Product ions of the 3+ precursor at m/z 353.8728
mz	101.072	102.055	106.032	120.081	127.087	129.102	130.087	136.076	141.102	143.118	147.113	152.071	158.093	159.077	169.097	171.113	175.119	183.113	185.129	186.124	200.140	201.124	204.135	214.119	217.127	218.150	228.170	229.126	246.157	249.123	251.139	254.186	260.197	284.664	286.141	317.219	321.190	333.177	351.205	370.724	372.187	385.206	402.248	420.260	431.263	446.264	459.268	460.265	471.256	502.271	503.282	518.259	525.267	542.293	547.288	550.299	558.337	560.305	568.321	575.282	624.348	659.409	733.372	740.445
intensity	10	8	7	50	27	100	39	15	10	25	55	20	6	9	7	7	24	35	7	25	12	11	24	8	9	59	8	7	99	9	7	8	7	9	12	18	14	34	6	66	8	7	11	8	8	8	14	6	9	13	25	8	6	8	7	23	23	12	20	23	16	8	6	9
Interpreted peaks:
| m/z | ion |
|---|---|
| 147.113 | y1 +K |
| 218.150 | y2 +A |
| 333.177 | y3 +D |
| 446.264 | y4 +I |
| 503.282 | y5 +G |
| 733.372 | y7 +ET |
| 228.170 | b2 +VK |
| 129.102 | y1-H2O |
| 130.087 | y1-NH3 |
| 200.140 | y2-H2O |
| 201.124 | y2-NH3 |
| 286.141 | internal GID |
| 102.055 | immonium E |
Best match: VKVETGIDAK
Match probability: 0.99
Modified residues: none; Error: -0.6 ppm; Backbone bonds with an ion: 7 of 9; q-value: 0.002; Source protein: Hydrolase, NUDIX family (CD630_07900, Q189Y6); Position in protein: 48-57; Measured neutral mass: 1058.597 Da; Stretches of unproven order: V1-K2, E4-T5

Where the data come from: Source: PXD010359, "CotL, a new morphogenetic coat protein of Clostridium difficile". Organism: Clostridioides difficile 630. Protease for the digest: trypsin. The instrument was Q Exactive HF, and the fragmentation method was HCD.